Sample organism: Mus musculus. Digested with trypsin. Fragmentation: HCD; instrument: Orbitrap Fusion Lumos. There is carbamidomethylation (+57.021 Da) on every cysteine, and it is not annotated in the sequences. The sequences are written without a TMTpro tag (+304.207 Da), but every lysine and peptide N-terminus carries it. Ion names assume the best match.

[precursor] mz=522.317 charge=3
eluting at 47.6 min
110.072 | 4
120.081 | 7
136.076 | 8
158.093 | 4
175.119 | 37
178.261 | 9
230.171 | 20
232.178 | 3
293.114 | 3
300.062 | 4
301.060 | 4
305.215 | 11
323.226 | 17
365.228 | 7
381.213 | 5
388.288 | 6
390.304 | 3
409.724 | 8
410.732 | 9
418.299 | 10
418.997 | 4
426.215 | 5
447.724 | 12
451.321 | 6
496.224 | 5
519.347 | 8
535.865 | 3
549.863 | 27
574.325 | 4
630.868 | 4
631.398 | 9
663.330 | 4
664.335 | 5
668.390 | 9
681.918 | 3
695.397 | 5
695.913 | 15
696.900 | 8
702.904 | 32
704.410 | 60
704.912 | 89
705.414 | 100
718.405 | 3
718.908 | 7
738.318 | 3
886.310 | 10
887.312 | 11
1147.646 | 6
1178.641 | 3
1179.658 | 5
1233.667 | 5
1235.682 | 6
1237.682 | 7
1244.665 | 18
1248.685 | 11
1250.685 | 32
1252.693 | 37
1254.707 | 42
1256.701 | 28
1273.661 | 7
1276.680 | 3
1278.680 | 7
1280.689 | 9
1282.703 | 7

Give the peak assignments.
175.12 = y1 +R; 1147.65 = y6; 574.33 = y6^2; 418.30 = b1 +L; 519.35 = b2 +T; 549.86 = b4^2 +FK; 631.40 = b5^2 +Y; 695.91 = b6^2 +E; 158.09 = y1-NH3; 390.30 = a1; 120.08 = imm. F; 136.08 = imm. Y; 305.22 = tag ion

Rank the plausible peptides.
LTFKYER (near certain, 99%)

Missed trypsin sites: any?
n = 1; after K4.

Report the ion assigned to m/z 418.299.
m/z 418.299: b1, the first residue (L), charge 1+.